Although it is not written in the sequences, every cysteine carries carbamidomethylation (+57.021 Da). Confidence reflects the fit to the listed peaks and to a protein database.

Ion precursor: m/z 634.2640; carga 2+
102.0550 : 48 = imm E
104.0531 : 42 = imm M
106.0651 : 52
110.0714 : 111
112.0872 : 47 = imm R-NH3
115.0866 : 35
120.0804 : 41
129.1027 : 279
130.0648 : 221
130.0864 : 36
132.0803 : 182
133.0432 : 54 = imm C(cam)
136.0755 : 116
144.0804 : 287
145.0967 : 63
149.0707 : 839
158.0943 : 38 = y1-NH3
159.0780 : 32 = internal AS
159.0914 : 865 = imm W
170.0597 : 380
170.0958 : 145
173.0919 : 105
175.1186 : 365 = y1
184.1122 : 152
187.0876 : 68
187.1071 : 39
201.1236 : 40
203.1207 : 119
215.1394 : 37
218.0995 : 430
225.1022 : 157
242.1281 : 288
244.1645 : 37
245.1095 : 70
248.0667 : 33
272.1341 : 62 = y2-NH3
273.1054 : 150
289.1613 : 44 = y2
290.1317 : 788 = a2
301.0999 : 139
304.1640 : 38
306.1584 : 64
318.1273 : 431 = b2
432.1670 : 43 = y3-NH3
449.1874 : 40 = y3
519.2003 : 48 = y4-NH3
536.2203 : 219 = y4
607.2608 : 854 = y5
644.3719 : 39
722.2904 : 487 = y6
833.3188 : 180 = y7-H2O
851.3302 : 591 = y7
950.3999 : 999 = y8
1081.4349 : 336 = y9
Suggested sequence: WMVEDASCNR
How sure: 99%
Alternatives: none
PTMs: only the fixed ones | Formula: C51H78N16O18S2 | Error: +1.0 ppm | Backbone bonds with an ion: 9 of 9 | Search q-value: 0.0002 | Order taken from the database: none

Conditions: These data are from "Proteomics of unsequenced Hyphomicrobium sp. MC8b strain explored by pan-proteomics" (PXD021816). Species of origin: Hyphomicrobium sp. MC8b. Experimental condition: strain: MC8b; material: cells; medium: mineral minimal medium; time: exponential phase; genome: PRJEB40967. Proteolysis: trypsin. Instrument = Q Exactive HF.